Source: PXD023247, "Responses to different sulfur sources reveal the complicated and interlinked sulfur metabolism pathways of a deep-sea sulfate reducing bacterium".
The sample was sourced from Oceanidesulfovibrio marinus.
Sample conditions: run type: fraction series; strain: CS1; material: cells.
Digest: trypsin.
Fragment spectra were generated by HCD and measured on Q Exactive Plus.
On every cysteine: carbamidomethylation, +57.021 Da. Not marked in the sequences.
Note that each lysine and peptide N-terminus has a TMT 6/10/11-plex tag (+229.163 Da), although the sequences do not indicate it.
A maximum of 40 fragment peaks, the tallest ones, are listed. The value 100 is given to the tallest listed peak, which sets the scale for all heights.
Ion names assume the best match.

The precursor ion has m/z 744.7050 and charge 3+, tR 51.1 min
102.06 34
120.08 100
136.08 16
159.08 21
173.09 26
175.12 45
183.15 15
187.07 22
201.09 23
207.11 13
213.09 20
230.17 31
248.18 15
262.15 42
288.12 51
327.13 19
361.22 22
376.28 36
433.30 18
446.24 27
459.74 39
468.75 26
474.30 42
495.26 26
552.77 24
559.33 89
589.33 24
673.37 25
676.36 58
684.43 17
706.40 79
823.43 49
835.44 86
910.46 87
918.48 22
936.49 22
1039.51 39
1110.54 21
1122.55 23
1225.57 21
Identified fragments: 175.12 y1 | 262.15 y2 | 361.22 y3 | 474.30 y4 | 589.33 y5 | 676.36 y6 | 823.43 y7 | 910.46 y8 | 1039.51 y9 | 1110.54 y10 | 1225.57 y11 | 446.24 b2 | 559.33 b3 | 706.40 b4 | 835.44 b5 | 936.49 b6 | 1122.55 b8 | 918.48 b6-H2O | 159.08 internal AD-CO | 173.09 internal TA | 187.07 internal AD | 201.09 internal AE | 288.12 internal TAD | 102.06 immonium E | 120.08 immonium F | 230.17 tag ion
First choice: TDIFETADAESFSDLVSR [99%]
Mods: only the fixed ones
Error: +6.0 ppm
Cleavages seen: 16 of 17
Neutral mass: 2231.093 Da